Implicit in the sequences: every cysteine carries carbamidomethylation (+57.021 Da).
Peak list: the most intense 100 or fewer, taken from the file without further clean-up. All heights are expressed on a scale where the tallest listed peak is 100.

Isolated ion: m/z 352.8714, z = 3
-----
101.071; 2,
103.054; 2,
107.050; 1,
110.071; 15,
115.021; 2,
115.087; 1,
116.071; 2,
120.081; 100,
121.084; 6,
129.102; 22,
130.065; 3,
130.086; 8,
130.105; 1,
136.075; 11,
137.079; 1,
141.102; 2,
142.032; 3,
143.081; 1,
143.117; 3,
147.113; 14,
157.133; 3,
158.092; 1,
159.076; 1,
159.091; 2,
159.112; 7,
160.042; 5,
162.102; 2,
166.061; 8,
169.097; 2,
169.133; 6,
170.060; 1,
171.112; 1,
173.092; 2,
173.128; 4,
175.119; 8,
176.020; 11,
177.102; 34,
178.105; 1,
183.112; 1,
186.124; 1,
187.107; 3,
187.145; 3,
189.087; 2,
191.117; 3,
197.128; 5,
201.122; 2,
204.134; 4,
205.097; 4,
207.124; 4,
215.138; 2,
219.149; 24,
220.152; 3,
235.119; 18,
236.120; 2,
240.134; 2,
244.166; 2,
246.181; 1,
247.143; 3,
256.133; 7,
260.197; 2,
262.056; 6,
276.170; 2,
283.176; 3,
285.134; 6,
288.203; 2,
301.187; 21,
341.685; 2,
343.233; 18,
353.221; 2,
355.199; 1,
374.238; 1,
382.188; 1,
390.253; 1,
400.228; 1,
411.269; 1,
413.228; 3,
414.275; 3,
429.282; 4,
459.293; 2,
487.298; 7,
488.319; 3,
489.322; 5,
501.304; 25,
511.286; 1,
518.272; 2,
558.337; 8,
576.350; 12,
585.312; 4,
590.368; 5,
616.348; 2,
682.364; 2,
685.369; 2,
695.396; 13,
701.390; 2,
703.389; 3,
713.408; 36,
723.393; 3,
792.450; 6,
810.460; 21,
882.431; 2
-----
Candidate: FVPHFKPGK, 99%
Precursor error: +0.7 ppm | Bonds covered: 7 of 8 | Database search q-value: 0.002 | Order not shown by the fragments: F1-V2
Annotated peaks:
* 110.071 = H immonium
* 120.081 = F immonium
* 121.084 = F immonium iso1
* 129.102 = y1-H2O
* 130.086 = y1-NH3
* 130.105 = y1-H2O iso1
* 147.113 = y1
* 169.133 = internal-VP-CO
* 186.124 = y2-H2O
* 187.107 = y2-NH3
* 197.128 = internal-VP
* 204.134 = y2
* 207.124 = internal-PH-CO
* 219.149 = a2
* 220.152 = a2 iso1
* 235.119 = internal-PH
* 236.120 = internal-PH iso1
* 247.143 = b2
* 276.170 = internal-FK
* 283.176 = y3-H2O
* 285.134 = internal-HF
* 301.187 = y3
* 382.188 = internal-PHF
* 411.269 = y4-H2O
* 413.228 = internal-HFK
* 429.282 = y4
* 576.350 = y5
* 713.408 = y6
* 810.460 = y7

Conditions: Proteins were proteolysed with trypsin. These are deconvoluted peaks, so an ion of higher charge, the precursor included, can appear at its 1+ m/z.